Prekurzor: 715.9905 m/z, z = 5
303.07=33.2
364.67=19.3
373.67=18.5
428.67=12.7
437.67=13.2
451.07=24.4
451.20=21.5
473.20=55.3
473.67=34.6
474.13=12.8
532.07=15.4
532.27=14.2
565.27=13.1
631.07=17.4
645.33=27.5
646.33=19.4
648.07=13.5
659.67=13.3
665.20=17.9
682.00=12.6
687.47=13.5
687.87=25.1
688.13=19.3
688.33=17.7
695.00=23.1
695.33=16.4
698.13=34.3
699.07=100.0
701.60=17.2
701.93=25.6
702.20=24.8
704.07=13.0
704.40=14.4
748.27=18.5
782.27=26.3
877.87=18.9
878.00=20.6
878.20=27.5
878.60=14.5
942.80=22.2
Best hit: (tmtpro)-LGGLTQAPGNPVLAVQINQDK(glut)NFAFLEFR
Match probability: 35%
Peak annotations:
  451.07 y(3)
  782.27 y(6)
  878.60 y(13)++
  942.80 y(14)++
  532.07 b(3)
  645.33 b(4)
  473.20 b(7)++

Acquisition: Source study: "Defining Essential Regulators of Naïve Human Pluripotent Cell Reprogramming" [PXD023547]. This one is from Homo sapiens. Conditions of this sample: material: pluripotent stem cell chromatin; extract: anti-PCGF3+5 chromatin immunoprecipitation (RIME). The proteins had been digested by trypsin. Tandem mass spectra were obtained on Orbitrap Fusion Lumos by means of CID fragmentation. Fragment m/z values are accurate only to about 0.5.